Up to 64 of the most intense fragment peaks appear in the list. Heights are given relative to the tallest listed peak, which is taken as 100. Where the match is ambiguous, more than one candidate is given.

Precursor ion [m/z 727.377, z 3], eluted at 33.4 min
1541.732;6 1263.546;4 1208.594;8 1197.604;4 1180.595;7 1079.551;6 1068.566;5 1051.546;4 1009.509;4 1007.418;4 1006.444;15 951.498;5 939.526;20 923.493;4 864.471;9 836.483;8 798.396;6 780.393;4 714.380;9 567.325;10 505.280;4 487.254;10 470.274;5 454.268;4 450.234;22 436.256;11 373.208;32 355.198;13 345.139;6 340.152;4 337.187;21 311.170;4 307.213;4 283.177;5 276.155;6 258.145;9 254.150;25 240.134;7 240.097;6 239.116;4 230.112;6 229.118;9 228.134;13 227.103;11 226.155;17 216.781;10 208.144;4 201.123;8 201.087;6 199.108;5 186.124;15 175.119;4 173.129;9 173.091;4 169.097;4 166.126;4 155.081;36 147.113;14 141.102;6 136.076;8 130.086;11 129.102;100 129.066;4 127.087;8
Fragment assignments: 129.102 y1-H2O; 373.208 y3; 254.150 PGV internal; 939.526 y8; 186.124 b2; 147.113 y1; 355.198 y3-H2O; 130.086 y1-NH3; 487.254 y4; 567.325 PKNLN internal; 714.380 y6; 258.145 y2-H2O; 1180.595 y10-NH3; 1541.732 y13; 345.139 TQD internal; 276.155 y2; 283.177 b3; 1068.566 y9; 470.274 KNLN internal; 169.097 b2-NH3; 1051.546 y9-NH3; 454.268 PGVTV internal; 1197.604 y10
Best match: GKPGVTVTQDEEPKNLNPEK (very strong)
Chemical formula: C93H154N26O34
Residues whose order the peaks leave open: G1-K2, G4-V7, T8-D10, P13-K14, N15-L16

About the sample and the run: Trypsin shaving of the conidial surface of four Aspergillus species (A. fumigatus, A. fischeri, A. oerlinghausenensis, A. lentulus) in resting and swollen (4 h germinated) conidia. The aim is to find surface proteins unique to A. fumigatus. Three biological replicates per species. Cleaved with trypsin. Acquisition instrument: Q Exactive HF.